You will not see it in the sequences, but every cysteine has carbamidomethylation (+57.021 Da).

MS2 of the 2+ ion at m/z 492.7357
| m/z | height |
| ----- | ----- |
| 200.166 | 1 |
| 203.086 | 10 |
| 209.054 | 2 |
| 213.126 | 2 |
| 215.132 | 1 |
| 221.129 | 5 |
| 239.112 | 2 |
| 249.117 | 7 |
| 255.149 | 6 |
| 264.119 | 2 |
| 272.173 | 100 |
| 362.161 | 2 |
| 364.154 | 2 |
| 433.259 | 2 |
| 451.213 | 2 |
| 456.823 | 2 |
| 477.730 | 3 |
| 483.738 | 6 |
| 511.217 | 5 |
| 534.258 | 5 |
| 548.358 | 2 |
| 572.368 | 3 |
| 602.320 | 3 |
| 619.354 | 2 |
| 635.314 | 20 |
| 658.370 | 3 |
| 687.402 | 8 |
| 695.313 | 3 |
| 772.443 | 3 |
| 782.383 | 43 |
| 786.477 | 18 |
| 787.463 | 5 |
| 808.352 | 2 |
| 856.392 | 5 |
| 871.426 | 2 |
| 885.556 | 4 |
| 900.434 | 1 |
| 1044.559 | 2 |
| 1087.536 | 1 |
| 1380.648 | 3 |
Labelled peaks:
- 203.086: b2
- 255.149: y2-NH3
- 272.173: y2
- 483.738: prec-H2O 2+
- 511.217: internal FTFD
- 534.258: y4
- 635.314: y5
- 782.383: y6
Top candidate: AMFTFDPR
Reliability: very strong
Modified residues: none
Monoisotopic mass: 983.4535 Da
Explained intensity: 65%
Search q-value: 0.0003
Neutral mass: 983.457 Da

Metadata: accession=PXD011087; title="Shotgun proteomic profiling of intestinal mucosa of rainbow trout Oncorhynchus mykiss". The sample was taken from Oncorhynchus mykiss. Experimental condition: material: posterior intestinal mucosa; treatment: Yersinia ruckeri biotype 2 (A7959-11) bath exposure; time: 3 days post exposure; extract: FASP tryptic digest. For digestion, trypsin was used. The measurements were made on TripleTOF 5600.